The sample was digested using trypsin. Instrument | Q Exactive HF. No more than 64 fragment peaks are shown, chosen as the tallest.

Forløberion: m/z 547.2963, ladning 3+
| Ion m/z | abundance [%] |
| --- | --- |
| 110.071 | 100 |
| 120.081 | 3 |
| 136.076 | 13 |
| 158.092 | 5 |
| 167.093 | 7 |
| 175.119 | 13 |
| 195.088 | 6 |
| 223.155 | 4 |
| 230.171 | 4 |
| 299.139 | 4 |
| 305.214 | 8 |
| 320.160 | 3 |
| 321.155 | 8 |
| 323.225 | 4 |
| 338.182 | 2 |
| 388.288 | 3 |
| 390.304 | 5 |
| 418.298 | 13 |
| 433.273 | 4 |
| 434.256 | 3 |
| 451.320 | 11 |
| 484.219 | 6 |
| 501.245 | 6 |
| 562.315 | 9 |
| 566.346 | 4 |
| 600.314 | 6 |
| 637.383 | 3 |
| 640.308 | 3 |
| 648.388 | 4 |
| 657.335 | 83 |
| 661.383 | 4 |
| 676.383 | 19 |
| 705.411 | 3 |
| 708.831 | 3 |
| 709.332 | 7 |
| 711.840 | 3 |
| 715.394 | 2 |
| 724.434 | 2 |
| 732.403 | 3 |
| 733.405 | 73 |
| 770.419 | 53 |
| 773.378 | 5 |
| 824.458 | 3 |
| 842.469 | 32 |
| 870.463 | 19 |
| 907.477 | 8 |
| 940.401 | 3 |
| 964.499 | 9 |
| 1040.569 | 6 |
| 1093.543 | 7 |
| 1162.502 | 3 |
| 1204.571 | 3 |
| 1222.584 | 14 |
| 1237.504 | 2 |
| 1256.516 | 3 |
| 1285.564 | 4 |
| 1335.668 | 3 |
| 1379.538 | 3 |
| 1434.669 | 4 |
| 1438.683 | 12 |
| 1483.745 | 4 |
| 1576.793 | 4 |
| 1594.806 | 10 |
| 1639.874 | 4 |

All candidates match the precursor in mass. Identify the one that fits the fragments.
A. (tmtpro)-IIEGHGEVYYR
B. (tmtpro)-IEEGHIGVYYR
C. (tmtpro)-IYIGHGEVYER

(tmtpro)-IEEGHIGVYYR, candidate B.

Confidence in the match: 99%
Fragment annotation:
110.07  imm(H)
136.08  imm(Y)
158.09  y1-NH3
167.09  int(GH-CO)
175.12  y1
195.09  int(GH)
305.21  intact tag
320.16  int(GVY)
321.16  y2-NH3
338.18  y2
390.30  a1
418.30  b1
484.22  y3-NH3
501.25  y3
600.31  y4
640.31  y5-NH3
648.39  a3
657.34  y5
676.38  b3
705.41  a4
715.39  b4-H2O
733.41  b4
770.42  y6
842.47  a5
870.46  b5
907.48  y7
964.50  y8
1040.57  b7
1093.54  y9
1204.57  y10-H2O
1222.58  y10
1639.87  prec